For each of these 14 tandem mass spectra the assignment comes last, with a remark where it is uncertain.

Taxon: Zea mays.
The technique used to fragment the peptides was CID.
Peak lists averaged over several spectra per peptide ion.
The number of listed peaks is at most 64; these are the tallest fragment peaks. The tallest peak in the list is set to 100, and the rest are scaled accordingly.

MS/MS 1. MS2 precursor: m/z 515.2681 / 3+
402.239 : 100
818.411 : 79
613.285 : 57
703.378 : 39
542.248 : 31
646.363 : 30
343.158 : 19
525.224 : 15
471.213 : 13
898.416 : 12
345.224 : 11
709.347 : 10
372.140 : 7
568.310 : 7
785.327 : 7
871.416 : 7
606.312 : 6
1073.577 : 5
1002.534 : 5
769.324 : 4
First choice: N[+0.9840]GAVQAAIDGMLGLGR (0.98)
Modified residues: deamidation on N1
Bond coverage: 9 of 15
Order taken from the database: N1-V4, M11-L12, L14-R16
Peak annotations: 343.158: b4, 345.224: y3, 402.239: y4, 471.213: b5, 525.224: b6-NH3, 542.248: b6, 613.285: b7, 646.363: y6, 703.378: y7, 709.347: b8-NH3, 818.411: y8, 898.416: b10, 1002.534: y10, 1073.577: y11

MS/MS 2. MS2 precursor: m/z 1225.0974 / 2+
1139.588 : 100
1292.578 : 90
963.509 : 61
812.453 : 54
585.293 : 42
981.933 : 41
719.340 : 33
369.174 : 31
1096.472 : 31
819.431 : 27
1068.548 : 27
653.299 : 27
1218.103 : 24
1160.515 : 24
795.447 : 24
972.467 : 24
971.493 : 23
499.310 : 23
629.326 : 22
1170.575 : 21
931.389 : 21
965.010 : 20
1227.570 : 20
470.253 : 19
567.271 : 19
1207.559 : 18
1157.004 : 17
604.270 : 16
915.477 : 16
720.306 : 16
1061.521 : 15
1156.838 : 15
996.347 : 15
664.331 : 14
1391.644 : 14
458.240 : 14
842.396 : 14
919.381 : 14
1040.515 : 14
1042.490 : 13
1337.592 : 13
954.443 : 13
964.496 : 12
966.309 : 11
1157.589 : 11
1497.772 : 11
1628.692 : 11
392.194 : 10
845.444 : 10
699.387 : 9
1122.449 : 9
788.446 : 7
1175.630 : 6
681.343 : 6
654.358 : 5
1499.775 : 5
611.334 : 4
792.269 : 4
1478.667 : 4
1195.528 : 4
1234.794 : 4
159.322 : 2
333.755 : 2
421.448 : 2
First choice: NGAAVTALLC[+57.0215]SVPVSGPSDTSSSSGK (0.90)
Modified residues: carbamidomethylation on C10
Bond coverage: 10 of 25
Order taken from the database: N1-G2, V5-A7, L8-C10, S15-G16, P17-D19, T20-K26
Peak annotations: 458.240: int(ALLC[+57.0215]), 567.271: b7-H2O, 585.293: b7, 653.299: y7, 681.343: b8-NH3, 954.443: b10-NH3, 971.493: b10, 1040.515: b11-H2O, 1068.548: y22++, 1096.472: y12, 1139.588: y24++, 1157.589: b12, 1195.528: y13, 1292.578: y14, 1391.644: y15, 1478.667: y16, 1497.772: b16

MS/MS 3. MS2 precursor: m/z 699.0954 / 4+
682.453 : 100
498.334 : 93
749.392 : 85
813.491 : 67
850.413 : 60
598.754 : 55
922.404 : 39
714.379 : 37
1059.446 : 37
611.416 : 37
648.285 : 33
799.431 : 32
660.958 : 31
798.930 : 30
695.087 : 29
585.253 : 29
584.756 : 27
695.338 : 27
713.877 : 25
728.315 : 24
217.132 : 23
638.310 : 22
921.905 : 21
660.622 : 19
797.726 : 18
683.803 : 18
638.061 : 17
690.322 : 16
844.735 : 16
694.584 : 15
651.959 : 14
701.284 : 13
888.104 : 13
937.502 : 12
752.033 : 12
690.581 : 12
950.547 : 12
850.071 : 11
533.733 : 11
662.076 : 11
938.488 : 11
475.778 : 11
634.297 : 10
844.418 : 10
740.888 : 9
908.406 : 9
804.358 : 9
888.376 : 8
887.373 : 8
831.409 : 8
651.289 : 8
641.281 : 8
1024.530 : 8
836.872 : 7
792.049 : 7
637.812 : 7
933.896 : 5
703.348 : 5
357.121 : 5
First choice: MIGTHFEENHVATGFGN[+0.9840]HMAIPILR (0.98)
Modified residues: deamidation on N17
Bond coverage: 14 of 24
Order taken from the database: F6-N9, T13-N17, P22-R25
Peak annotations: 217.132: a2, 475.778: y8++, 498.334: y4, 598.754: b10++, 611.416: y5, 638.061: y23++++, 638.310: y23++++ isotope, 648.285: b11++, 660.958: b18+++, 682.453: y6, 683.803: b12++, 694.584: prec-H2O++++, 714.379: y13++, 728.315: b20+++, 740.888: y14-H2O++, 752.033: y20+++, 797.726: y21+++, 799.431: y15++, 813.491: y7, 831.409: y22+++, 850.413: y23+++, 888.104: y24+++, 922.404: b17++, 950.547: y8, 1059.446: b9

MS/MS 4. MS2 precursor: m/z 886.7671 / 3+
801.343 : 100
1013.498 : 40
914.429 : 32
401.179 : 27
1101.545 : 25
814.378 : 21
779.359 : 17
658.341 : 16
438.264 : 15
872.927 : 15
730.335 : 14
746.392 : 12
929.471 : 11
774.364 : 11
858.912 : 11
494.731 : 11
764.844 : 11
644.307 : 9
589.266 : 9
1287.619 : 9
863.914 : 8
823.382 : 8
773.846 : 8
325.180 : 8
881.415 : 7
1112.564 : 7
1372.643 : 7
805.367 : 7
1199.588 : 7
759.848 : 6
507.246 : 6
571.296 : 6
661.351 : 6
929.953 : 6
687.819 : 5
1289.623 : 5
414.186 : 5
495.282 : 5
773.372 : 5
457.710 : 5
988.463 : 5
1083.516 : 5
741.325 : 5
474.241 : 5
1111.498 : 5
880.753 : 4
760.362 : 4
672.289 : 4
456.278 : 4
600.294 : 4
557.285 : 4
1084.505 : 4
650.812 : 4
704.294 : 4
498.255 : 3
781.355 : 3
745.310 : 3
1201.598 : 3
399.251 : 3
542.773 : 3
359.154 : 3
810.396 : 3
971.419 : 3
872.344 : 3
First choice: PGGLIGYDNTLWN[+0.9840]GSVVLPDDAPMR (0.99)
Modified residues: deamidation on N13
Bond coverage: 16 of 24
Protein match: Caffeoyl-CoA O-methyltransferase 2 (CCOAOMT2, Q9XGD5)
Residues: 199-223
Species: Zea mays
Order taken from the database: P1-L4, N9-T10, N13-G14, A22-R25
Peak annotations: 325.180: b4, 359.154: int(N[+0.9840]GSV), 399.251: int(SVVL), 401.179: y7++, 438.264: b5, 457.710: y8++, 474.241: y4, 495.282: b6, 498.255: y9-H2O++, 507.246: y9++, 589.266: y5, 600.294: y11++, 658.341: b7, 704.294: y6, 773.372: b8, 779.359: y14++, 801.343: y7, 880.753: prec-H2O+++, 914.429: y8, 971.419: b10-NH3, 988.463: b10, 1013.498: y9, 1083.516: b11-H2O, 1084.505: b11-NH3, 1101.545: b11, 1112.564: y10, 1199.588: y11, 1287.619: b12

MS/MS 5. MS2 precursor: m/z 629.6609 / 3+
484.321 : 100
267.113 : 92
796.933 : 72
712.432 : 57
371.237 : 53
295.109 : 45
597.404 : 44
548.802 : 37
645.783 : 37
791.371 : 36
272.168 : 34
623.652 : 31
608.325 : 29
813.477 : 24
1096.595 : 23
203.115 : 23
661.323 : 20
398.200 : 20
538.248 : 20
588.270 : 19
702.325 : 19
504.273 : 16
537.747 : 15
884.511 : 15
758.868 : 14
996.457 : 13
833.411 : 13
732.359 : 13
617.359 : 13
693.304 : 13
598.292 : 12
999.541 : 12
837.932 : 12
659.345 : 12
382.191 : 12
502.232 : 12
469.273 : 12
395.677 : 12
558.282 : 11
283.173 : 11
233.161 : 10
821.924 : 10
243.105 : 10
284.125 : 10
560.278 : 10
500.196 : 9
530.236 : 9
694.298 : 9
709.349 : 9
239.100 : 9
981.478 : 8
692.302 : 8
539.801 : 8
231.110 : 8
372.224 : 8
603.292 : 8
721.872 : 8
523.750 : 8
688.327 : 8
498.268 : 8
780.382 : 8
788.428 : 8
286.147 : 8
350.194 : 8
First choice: M[+15.9949]FPGKDVPDATDILVPR (0.99)
Modified residues: oxidation on M1
Bond coverage: 11 of 16
Protein match: Polyamine oxidase 1 (MPAO1, O64411)
Residues: 404-420
Species: Zea mays
Order taken from the database: M1-F2, P3-D6, P16-R17
Peak annotations: 231.110: b2-CH4SO, 267.113: a2, 272.168: y2, 283.173: int(PGK), 284.125: int(PDA), 295.109: b2, 371.237: y3, 398.200: int(PGKD), 484.321: y4, 500.196: int(PDATD), 502.232: b9++, 537.747: b10++, 538.248: b10++ isotope, 548.802: y10++, 588.270: b11++, 597.404: y5, 608.325: prec-CH4SO+++, 623.652: prec-H2O+++, 645.783: b12++, 692.302: b6, 702.325: b13++, 712.432: y6, 758.868: b14++, 791.371: b7, 796.933: y15++, 813.477: y7, 884.511: y8, 999.541: y9, 1096.595: y10

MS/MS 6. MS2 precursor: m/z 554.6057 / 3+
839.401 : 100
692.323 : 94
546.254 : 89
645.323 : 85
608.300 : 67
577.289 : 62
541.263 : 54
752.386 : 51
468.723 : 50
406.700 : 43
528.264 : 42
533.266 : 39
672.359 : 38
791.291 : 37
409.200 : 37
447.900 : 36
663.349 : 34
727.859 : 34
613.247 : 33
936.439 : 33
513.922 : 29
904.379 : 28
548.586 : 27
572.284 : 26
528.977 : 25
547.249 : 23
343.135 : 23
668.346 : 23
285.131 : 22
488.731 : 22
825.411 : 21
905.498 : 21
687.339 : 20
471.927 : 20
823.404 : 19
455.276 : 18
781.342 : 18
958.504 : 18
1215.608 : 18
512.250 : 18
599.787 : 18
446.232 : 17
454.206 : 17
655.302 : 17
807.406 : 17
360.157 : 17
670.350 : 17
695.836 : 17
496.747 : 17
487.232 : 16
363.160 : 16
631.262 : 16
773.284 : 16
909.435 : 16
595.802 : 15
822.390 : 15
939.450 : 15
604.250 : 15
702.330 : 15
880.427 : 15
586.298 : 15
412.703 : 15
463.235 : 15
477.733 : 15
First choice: [+42.0106]-M[+15.9949]EKPC[+57.0215]SLLVHFDK (0.98)
Modified residues: acetylation on the N-terminus, oxidation on M1 and carbamidomethylation on C5
Bond coverage: 8 of 12
Order taken from the database: M1-E2, P4-C5, F11-K13
Peak annotations: 409.200: y3, 533.266: prec-CH4SO+++, 546.254: y4, 547.249: y4 isotope, 548.586: prec-H2O+++, 599.787: y10-NH3++, 608.300: y10++, 645.323: y5, 663.349: y11-H2O++, 670.350: int(PC[+57.0215]SLLV), 672.359: y11++, 692.323: b11-NH3++, 727.859: y12-H2O++, 773.284: b6-H2O, 791.291: b6, 904.379: b7, 958.504: y8, 1215.608: y10

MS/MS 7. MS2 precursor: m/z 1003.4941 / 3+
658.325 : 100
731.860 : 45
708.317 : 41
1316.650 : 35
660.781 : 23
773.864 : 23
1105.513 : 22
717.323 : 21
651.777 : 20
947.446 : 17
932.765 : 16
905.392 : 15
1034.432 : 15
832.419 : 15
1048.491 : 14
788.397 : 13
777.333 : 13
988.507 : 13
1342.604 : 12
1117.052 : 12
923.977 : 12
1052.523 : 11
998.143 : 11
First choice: LVLC[+57.0215]C[+57.0215]MQEQGTLLFPLGTN[+0.9840]GHYVSAAK (0.90)
Modified residues: carbamidomethylation on C4, carbamidomethylation on C5 and deamidation on N19
Bond coverage: 12 of 26
Protein match: Methionine S-methyltransferase (MMT1, Q8W519)
Residues: 775-801
Species: Zea mays
Order taken from the database: L1-V2, L3-M6, G10-L12, P15-L16, G20-K27
Peak annotations: 658.325: y13++, 731.860: y14++, 777.333: b6, 788.397: y15++, 832.419: y8, 905.392: b7, 923.977: y18++, 932.765: y25+++, 947.446: y9, 1034.432: b8, 1048.491: y10, 1052.523: y20++, 1105.513: y11

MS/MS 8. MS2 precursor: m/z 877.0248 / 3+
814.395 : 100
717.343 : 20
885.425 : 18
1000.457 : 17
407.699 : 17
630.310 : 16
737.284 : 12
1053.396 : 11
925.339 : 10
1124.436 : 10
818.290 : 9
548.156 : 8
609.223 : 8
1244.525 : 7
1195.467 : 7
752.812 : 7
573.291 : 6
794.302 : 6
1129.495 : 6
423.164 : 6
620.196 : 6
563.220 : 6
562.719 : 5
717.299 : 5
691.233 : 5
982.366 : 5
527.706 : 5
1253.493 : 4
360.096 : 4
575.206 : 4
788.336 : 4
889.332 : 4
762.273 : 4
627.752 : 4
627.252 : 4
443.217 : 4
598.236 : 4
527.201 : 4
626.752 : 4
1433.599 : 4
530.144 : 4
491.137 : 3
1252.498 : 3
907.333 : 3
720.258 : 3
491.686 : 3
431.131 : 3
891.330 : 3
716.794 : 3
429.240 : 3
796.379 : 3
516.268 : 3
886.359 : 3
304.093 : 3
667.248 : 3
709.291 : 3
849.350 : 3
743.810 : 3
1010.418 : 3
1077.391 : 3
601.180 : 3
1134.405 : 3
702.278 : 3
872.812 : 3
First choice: MYQGAGAGM[+15.9949]GDAAGMDEDAPSGGSGAGPK (0.55); or MYQGAGAGMGDAAGM[+15.9949]DEDAPSGGSGAGPK (0.30)
Same sequence; the site is what is uncertain.
Peak annotations (first sequence): 304.093: int(GMD), 360.096: int(DED), 407.699: y10++, 423.164: b3, 429.240: y5, 431.131: int(DEDA), 443.217: y11++, 491.137: int(MDED), 516.268: y6, 573.291: y7, 630.310: y8, 716.794: y16++, 717.299: y16++ isotope, 717.343: y9, 796.379: y10-H2O, 814.395: y10, 885.425: y11, 1000.457: y12, 1129.495: y13, 1244.525: y14

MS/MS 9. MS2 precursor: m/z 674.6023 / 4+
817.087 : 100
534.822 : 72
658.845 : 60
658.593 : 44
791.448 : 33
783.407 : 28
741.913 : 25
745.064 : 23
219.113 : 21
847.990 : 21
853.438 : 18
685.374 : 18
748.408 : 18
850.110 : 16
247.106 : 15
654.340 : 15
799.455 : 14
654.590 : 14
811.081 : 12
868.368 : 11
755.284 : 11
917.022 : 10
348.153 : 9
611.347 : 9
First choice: M[+15.9949]VTDGTENHLVLWDLRPLGLTGNK (0.90)
Modified residues: oxidation on M1
Bond coverage: 11 of 23
Order taken from the database: G5-N8, W13-D14, L15-R16, P17-K24
Peak annotations: 219.113: a2, 247.106: b2, 348.153: b3, 534.822: y10++, 611.347: y16+++, 658.593: prec-CH4SO++++, 658.845: prec-CH4SO++++ isotope, 685.374: y12++, 741.913: y13++, 745.064: y20+++, 783.407: y21+++, 791.448: y14++, 799.455: y8, 817.087: y22+++, 847.990: y15++, 850.110: y23+++

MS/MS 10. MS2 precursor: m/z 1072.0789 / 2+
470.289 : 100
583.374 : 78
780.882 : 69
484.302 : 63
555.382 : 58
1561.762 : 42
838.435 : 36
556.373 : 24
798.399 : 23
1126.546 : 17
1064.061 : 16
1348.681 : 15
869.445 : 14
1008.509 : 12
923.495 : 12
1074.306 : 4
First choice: LVSGLIPDAGTIHAHGQETVK (0.90)
Modified residues: none
Bond coverage: 5 of 20
Order taken from the database: L1-L5, P7-D8, A9-H13, H15-K21
Peak annotations: 470.289: b5, 555.382: a6, 583.374: b6, 780.882: y15++, 798.399: y7, 869.445: y8, 1348.681: y13

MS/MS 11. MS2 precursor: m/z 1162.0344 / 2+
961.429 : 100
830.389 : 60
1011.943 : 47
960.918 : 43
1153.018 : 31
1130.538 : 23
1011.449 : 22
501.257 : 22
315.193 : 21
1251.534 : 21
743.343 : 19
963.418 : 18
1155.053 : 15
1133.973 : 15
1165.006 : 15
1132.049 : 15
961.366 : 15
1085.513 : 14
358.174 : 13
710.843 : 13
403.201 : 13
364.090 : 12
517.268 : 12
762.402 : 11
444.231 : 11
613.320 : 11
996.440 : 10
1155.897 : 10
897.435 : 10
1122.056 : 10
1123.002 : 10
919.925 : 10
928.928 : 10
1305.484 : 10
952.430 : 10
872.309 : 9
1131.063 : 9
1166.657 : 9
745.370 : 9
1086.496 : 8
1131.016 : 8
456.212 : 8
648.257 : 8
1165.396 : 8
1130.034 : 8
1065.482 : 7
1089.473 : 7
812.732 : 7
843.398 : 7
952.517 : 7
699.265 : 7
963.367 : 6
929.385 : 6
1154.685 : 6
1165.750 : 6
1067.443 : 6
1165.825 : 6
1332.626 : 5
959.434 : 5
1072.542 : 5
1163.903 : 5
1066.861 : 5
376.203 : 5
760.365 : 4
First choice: MGITPIM[+15.9949]M[+15.9949]SAGELESGNAGEPAK (0.99)
Modified residues: oxidation on M7 and oxidation on M8
Bond coverage: 12 of 22
Protein match: Ribulose bisphosphate carboxylase/oxygenase activase, chloroplastic (RCA1, Q9ZT00)
Residues: 178-200
Species: Zea mays
Order taken from the database: M1-I3, P5-I6, M8-A10, G11-E12, G16-A18, P21-K23
Peak annotations: 315.193: y3, 358.174: int(PIM[+15.9949]), 403.201: b4, 444.231: y4, 501.257: y5, 613.320: b6, 743.343: y8, 760.365: b7, 830.389: y9, 843.398: b8-CH4SO, 928.928: y19-CH4SO++, 952.430: y19-NH3++, 959.434: y10, 960.918: y19++, 1011.449: y20++, 1011.943: y20++ isotope, 1065.482: b10, 1072.542: y11, 1130.034: prec-CH4SO++, 1153.018: prec-H2O++, 1251.534: b12

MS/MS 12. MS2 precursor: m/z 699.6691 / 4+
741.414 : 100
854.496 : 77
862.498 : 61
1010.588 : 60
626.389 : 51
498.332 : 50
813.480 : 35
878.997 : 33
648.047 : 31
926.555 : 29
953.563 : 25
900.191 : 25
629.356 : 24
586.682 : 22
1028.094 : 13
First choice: PLFGTLIALLHN[+0.9840]GKPVIGVIDQPILR (0.90)
Modified residues: deamidation on N12
Bond coverage: 12 of 25
Order taken from the database: F3-L6, I7-A8, H11-I17, P23-R26
Peak annotations: 498.332: y4, 626.389: y5, 629.356: b6, 648.047: b19+++, 741.414: y6, 813.480: b8, 854.496: y7, 862.498: y24+++, 878.997: y16++, 900.191: y25+++, 926.555: b9, 953.563: y8, 1010.588: y9

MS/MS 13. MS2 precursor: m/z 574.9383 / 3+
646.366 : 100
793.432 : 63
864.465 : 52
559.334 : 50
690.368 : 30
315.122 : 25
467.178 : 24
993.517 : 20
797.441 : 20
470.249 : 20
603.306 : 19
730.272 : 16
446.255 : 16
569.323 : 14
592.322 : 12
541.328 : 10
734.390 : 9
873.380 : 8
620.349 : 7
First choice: NAEC[+57.0215]TPGEAFSILGEK (0.90)
Modified residues: carbamidomethylation on C4
Bond coverage: 7 of 15
Order taken from the database: N1-E3, C4-G7, L13-K16
Peak annotations: 315.122: b3, 446.255: y4, 541.328: y5-H2O, 559.334: y5, 646.366: y6, 730.272: b7, 793.432: y7, 864.465: y8, 993.517: y9

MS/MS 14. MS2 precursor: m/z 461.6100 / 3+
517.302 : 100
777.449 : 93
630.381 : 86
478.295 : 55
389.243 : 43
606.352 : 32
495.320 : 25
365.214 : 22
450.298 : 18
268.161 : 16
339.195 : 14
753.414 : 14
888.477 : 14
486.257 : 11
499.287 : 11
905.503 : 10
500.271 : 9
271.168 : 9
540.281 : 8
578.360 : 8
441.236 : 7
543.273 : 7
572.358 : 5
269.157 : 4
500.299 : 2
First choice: PVAPLQFLQTLR (0.99)
Modified residues: none
Bond coverage: 7 of 11
Order taken from the database: P1-A3, T10-R12
Peak annotations: 268.161: b3, 271.168: y2-NH3, 339.195: int(PLQ), 365.214: b4, 389.243: y3, 450.298: a5, 478.295: b5, 486.257: int(PLQF), 499.287: y4-H2O, 500.271: y4-NH3, 500.299: y4-H2O isotope, 517.302: y4, 578.360: a6, 606.352: b6, 630.381: y5, 753.414: b7, 777.449: y6, 888.477: y7-NH3, 905.503: y7